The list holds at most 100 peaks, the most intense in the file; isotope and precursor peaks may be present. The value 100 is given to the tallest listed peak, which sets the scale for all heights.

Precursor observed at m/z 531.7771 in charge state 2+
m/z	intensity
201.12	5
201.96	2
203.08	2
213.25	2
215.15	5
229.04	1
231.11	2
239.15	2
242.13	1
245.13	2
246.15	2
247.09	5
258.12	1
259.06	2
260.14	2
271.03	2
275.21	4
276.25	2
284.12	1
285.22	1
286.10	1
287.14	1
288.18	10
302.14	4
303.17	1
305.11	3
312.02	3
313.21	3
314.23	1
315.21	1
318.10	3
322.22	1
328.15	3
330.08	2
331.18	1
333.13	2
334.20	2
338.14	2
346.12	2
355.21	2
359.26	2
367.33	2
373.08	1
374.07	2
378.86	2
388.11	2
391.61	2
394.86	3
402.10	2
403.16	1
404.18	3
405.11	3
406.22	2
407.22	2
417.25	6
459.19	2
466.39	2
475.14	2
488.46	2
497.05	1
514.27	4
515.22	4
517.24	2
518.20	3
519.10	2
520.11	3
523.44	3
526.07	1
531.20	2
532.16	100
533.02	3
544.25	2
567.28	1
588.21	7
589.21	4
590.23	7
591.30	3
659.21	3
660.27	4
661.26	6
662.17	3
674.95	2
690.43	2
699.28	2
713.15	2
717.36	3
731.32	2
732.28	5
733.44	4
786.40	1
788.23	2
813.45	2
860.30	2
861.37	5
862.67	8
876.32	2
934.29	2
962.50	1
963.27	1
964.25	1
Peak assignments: 388.11 (y3 +LKK), 459.19 (y4 +A), 588.21 (y5 +E), 717.36 (y6 +E), 346.12 (b3 +(-17.03)-QYA), 475.14 (b4 +E), 328.15 (b3-H2O), 247.09 (a2), 318.10 (a3)
Match: (-17.03)-QYAEEALKK, 90%
Modifications: cyclisation to pyroglutamate on the N-terminus | Chemical formula: C48H75N11O16 | Precursor mass error: +0.3 ppm | Share of listed intensity explained: 8% | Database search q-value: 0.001 | Taxon: Bacillus subtilis | Observed mass: 1061.540 Da

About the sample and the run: The sample was prepared from Bacillus subtilis subsp. subtilis NCIB 3610 = ATCC 6051 = DSM 10. Experimental condition: strain: NCIB 3610; material: pellicle biofilm cells; time: 32 h. Proteins were cut into peptides with trypsin. Which fragmentation method? HCD. MS2 resolution: low (0.5 m/z tolerance).